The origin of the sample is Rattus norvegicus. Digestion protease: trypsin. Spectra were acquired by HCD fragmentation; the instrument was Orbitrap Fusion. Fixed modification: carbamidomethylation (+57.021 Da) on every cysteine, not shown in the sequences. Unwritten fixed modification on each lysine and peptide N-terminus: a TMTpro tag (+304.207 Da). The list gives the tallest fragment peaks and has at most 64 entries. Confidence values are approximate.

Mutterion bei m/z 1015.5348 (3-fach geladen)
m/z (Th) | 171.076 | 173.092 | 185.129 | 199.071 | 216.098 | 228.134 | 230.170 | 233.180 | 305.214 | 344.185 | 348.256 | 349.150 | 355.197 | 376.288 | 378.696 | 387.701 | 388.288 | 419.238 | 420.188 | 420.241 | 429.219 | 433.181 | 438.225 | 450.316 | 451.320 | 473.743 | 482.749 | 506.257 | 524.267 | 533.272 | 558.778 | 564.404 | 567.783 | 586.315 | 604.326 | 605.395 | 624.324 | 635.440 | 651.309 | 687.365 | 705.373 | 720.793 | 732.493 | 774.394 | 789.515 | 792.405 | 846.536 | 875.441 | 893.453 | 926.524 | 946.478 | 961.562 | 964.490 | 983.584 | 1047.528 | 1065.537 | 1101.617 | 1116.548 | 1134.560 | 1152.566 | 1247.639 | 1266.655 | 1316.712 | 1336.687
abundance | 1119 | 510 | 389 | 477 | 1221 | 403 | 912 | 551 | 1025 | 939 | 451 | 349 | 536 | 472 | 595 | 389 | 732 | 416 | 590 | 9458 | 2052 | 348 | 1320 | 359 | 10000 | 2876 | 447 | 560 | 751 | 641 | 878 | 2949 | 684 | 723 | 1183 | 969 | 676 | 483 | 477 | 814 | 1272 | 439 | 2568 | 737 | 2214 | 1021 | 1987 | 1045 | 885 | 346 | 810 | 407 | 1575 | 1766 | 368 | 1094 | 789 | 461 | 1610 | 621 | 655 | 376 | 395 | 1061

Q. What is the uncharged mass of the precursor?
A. 3043.583 Da; that is (m/z − 1.00728) times 3.

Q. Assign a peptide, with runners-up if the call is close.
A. DPSTSTATSLAINTSQGM(ox)DGGPAIK (90%)

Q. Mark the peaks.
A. 451.320 = y1; 420.241 = b1; 564.404 = y2; 732.493 = y4; 789.515 = y5; 846.536 = y6; 1134.560 = b9-H2O; 964.490 = b7; 705.373 = b4; 216.098 = int(NT); 604.326 = b3; 1065.537 = b8; 1336.687 = b11; 875.441 = b6-H2O; 305.214 = intact tag; 792.405 = b5; 893.453 = b6; 687.365 = b4-H2O; 946.478 = b7-H2O; 1101.617 = y9-CH4SO; 774.394 = b5-H2O; 586.315 = b3-H2O; 1247.639 = b10-H2O; 1152.566 = b9; 173.092 = int(TA); 635.440 = y3; 961.562 = y7; 228.134 = int(IN); 1316.712 = y11-CH4SO; 185.129 = int(LA); 1047.528 = b8-H2O

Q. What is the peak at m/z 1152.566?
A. The ion b9 gives the peak at m/z 1152.566; it corresponds to the first 9 residues (DPSTSTATS), charge 1+.

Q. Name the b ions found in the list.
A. b1, b3, b4, b5, b6, b7, b8, b9 and b11.